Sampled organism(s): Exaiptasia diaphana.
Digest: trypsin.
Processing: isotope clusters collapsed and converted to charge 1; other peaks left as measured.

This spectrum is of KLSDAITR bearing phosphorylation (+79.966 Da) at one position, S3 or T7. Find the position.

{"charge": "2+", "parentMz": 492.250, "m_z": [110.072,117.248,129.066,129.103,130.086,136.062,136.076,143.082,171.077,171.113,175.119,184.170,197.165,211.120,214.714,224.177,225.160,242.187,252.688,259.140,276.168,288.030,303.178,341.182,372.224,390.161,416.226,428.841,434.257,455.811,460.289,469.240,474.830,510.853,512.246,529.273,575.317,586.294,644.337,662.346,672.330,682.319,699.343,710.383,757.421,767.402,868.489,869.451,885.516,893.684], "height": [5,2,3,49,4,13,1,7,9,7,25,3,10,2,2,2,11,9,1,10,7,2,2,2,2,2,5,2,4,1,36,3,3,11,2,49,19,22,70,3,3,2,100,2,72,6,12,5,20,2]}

The modification lies on S3, hence KLS[Phospho]DAITR. y(2) at 276.168, y(4) at 460.289 and y(5) at 575.317: consistent with S3, not with T7.

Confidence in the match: 99%
Peak annotations: 175.119: y(1), 224.177: b(2)-H2O, 225.160: b(2)-NH3, 242.187: b(2), 259.140: y(2)-NH3, 276.168: y(2), 372.224: y(3)-NH3, 460.289: y(4), 575.317: y(5), 644.337: y(6)-H3PO4, 757.421: y(7)-H3PO4